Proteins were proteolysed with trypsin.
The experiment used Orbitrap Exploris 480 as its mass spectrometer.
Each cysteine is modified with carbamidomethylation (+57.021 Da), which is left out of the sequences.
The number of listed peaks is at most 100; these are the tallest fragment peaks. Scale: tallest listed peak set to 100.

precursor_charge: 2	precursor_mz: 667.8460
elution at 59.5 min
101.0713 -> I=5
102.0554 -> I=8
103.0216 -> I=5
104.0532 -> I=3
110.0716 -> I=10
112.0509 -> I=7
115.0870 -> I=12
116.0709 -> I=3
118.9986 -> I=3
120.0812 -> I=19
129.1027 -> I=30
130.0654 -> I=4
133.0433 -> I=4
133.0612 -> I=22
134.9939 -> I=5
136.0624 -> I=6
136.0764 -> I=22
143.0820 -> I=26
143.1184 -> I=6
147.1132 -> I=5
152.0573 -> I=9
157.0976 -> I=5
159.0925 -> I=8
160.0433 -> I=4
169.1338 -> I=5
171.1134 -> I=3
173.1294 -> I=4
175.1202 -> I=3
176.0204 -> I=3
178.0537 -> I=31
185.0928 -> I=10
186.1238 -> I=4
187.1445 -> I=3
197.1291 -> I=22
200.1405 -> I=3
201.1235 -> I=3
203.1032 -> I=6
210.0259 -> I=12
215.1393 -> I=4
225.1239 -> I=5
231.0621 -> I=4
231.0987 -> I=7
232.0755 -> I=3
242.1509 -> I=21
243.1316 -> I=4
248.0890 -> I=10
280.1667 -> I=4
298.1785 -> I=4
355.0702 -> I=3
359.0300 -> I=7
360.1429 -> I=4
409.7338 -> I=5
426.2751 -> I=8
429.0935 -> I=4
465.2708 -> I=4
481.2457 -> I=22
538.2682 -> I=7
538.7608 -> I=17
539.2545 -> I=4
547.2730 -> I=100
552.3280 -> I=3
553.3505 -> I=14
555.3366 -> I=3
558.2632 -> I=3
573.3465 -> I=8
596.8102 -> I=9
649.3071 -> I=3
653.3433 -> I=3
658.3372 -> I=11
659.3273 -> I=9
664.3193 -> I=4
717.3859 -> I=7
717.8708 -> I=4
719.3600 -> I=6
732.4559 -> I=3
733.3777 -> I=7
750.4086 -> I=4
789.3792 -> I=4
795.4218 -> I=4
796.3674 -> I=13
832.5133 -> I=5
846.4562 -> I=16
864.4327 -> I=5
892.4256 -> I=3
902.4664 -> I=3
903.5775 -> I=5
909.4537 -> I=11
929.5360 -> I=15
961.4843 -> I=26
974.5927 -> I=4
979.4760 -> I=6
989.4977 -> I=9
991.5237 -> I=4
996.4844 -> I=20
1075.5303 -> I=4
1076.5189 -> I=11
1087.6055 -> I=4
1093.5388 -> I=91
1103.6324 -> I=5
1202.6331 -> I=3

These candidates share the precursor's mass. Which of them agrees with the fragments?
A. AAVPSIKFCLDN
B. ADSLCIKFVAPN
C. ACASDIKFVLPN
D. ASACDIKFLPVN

Option A, AAVPSIKFCLDN.

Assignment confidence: 0.99
Peak assignments: a2 = 115.0870, imm. F = 120.0812, imm. C(cam) = 133.0433, y1 = 133.0612, b2 = 143.0820, internal-AV-CO = 143.1184, internal-PS-CO = 157.0976, internal-VP-CO = 169.1338, internal-AV = 171.1134, internal-SI-CO = 173.1294, internal-PS = 185.0928, internal-VP = 197.1291, internal-SI = 201.1235, y2-NH3 = 231.0621, b3 = 242.1509, y2 = 248.0890, internal-PSI-H2O = 280.1667, internal-PSI = 298.1785, internal-PSIK = 426.2751, y9-H2O^2 = 538.2682, y9-NH3^2 = 538.7608, y9^2 = 547.2730, y10^2 = 596.8102, precursor-NH3^2 = 659.3273, internal-PSIKFC = 733.3777, y6 = 796.3674, y7-NH3 = 892.4256, y7 = 909.4537, y8 = 996.4844, y9-H2O = 1075.5303, y9-NH3 = 1076.5189, b10 = 1087.6055, y9 = 1093.5388, b11 = 1202.6331